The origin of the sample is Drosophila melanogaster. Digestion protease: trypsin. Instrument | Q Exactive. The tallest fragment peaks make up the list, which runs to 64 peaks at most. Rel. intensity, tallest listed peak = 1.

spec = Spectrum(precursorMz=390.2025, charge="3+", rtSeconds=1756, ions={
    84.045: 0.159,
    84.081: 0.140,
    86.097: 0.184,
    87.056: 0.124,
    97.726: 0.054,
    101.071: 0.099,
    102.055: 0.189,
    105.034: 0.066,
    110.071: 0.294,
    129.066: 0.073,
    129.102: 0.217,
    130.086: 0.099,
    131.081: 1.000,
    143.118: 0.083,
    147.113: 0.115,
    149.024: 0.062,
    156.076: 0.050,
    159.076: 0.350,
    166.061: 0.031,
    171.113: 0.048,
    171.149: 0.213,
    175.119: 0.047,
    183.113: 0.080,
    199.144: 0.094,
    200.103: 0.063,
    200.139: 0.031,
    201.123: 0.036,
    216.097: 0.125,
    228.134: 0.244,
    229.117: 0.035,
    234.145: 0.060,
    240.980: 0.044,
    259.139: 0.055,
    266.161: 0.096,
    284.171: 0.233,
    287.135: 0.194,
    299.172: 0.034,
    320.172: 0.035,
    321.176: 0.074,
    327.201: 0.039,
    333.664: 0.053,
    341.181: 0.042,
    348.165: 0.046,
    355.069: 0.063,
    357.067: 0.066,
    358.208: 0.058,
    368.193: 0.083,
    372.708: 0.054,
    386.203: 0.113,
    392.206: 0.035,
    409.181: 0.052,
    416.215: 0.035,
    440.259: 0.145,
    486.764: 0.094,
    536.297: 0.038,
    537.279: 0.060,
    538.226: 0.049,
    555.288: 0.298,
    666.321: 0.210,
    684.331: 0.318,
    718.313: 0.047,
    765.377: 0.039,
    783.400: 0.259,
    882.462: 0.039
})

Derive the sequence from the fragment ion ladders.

Precursor at m/z 390.2025 and 3+, hence neutral mass 1167.586 Da.

y fragments, read from the C-terminus, starting with one water and one proton (19.018):
y1 147.113: +128.095 = K
y2 284.171: +137.058 = H
y(n) 440.259: +156.088 = a gap consistent with R, or G + V
y(n) 555.288: +115.029 = a mass that would fit D
y(n) 684.331: +129.043 = E
y(n) 783.400: +99.069 = V
y(n) 882.462: +99.062 = V
Mass difference, last y ion to MH+: 286.13 = a stretch that the mass alone does not identify

b ladder as read from the N-terminus, with a proton (1.007) as the base:
b2 159.076: +158.069 = a gap consistent with A + S, or G + T
b3 216.097: +57.021 = G
b4 287.135: +71.038 = A
b5 386.203: +99.068 = V

Partial sequence: [gap 158.069]GAVVE[gap 115.029][gap 156.088]HK.

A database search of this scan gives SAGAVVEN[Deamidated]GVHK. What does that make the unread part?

SA weighs 158.069, for the gap of 158.069.
N[Deamidated] weighs 115.027, for the gap of 115.029.
GV weighs 156.090, for the gap of 156.088.
Total: 1167.588 Da calculated, 1167.586 Da from the precursor.

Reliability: secure, 99%
Ion assignments: a2+ 131.081, b2+ 159.076, y6+ 684.331, y5+ 555.288, imm H 110.071, y7+ 783.400, int. GAV 228.134, y2+ 284.171, y1-H2O+ 129.102, int. VV-CO 171.149, y6-H2O+ 666.321, b4+ 287.135, imm E 102.055, imm E-H2O 84.045, y4+ 440.259, imm K-NH3 84.081, b3+ 216.097, y1+ 147.113, b5+ 386.203, int. AG-CO 101.071, y1-NH3+ 130.086, y2-H2O+ 266.161, int. VV 199.144, b5-H2O+ 368.193, int. AV-CO 143.118, int. AG 129.066, int. AGA 200.103, a5+ 358.208, a4+ 259.139, y6-H2O++ 333.664, int. N[Deamidated]GVH 409.181, int. AV 171.113, y8+ 882.462, int. GAVV 327.201, int. VE-CO 201.123, y7++ 392.206, int. VE 229.117, int. AGAV 299.172